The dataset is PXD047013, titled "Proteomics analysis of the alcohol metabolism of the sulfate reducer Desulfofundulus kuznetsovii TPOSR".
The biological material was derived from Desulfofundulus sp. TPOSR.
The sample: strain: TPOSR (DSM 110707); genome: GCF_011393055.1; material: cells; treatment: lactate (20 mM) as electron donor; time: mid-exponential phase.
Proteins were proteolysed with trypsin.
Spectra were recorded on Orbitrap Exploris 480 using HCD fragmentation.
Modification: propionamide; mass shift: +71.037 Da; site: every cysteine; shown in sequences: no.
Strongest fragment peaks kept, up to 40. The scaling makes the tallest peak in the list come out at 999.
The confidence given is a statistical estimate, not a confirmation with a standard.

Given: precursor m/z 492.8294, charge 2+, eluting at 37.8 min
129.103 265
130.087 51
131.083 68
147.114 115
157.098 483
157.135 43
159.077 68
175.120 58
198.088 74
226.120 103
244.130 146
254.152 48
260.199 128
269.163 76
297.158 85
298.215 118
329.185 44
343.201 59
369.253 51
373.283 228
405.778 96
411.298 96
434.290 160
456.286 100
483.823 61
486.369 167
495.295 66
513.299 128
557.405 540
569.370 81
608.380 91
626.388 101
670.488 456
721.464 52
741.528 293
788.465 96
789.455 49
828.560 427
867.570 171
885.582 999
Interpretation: VGSALALLLK 0.99
Monoisotopic mass: 983.6379 Da
Intensity explained: 84%
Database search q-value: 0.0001
From protein: DUF2520 domain-containing protein (GFC01_13660, A0A6N7ITA1)
Protein positions: 14-23
Fragment annotation:
129.103: a2
130.087: y1-NH3
131.083: int. SA-CO
147.114: y1
157.098: b2
159.077: int. SA
226.120: b3-H2O
244.130: b3
260.199: y2
297.158: b4-H2O
298.215: int. LAL
329.185: int. GSAL
343.201: int. SALA
369.253: int. ALAL
373.283: y3
405.778: y8-H2O++
411.298: int. LALL
434.290: y9-H2O++
483.823: p-H2O++
486.369: y4
557.405: y5
670.488: y6
741.528: y7
828.560: y8
867.570: y9-H2O
885.582: y9